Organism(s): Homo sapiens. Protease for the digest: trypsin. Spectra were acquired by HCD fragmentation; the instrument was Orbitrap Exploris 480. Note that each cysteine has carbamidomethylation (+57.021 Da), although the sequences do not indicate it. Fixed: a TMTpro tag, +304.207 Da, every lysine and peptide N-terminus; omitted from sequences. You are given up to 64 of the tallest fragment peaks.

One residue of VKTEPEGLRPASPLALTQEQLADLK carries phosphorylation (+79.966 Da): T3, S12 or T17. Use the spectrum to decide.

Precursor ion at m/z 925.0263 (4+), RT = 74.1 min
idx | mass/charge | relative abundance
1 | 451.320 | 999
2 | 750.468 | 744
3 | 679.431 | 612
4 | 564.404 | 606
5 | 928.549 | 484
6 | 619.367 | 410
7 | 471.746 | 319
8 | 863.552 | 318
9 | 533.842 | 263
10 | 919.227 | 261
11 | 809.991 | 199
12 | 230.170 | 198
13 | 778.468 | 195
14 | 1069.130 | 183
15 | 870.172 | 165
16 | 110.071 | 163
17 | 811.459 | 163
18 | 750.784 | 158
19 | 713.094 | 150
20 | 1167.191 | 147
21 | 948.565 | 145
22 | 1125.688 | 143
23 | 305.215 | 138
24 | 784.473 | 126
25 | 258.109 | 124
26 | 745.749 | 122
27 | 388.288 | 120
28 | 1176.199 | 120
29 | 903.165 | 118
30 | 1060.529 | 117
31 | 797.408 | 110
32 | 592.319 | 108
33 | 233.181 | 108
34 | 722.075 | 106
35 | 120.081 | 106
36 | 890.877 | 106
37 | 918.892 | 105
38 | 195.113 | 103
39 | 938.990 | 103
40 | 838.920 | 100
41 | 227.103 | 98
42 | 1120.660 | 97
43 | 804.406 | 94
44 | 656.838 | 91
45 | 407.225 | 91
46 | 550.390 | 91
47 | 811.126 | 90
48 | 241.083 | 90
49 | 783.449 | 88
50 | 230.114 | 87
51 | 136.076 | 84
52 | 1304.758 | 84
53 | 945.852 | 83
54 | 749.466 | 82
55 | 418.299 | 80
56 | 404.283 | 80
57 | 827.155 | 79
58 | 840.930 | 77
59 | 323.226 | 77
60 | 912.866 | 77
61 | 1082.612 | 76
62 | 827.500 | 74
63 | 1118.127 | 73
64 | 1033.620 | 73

Localization to S12 is in line with b14+++ at 722.075 and b14++ at 1082.612; localization to T17 is not. Fits S12, not T3: b4++ at 533.842 and b9++ at 809.991. Site = S12; peptide = VKTEPEGLRPAS(ph)PLALTQEQLADLK.

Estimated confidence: 0.98
Matched peaks: int. EP 227.103 | int. TQ 230.114 | int. QE 258.109 | intact tag 305.215 | b1+ 404.283 | y1+ 451.320 | b4++ 533.842 | y2+ 564.404 | y3+ 679.431 | b14+++ 722.075 | b15+++ 745.749 | y4+ 750.468 | b16+++ 783.449 | b9++ 809.991 | y5+ 863.552 | b12-H3PO4++ 928.549 | b14-H3PO4++ 1033.620 | b15-H3PO4++ 1069.130 | b14++ 1082.612 | b15++ 1118.127 | y7+ 1120.660 | b16-H3PO4++ 1125.688 | b17-H3PO4++ 1176.199 | b19-H3PO4++ 1304.758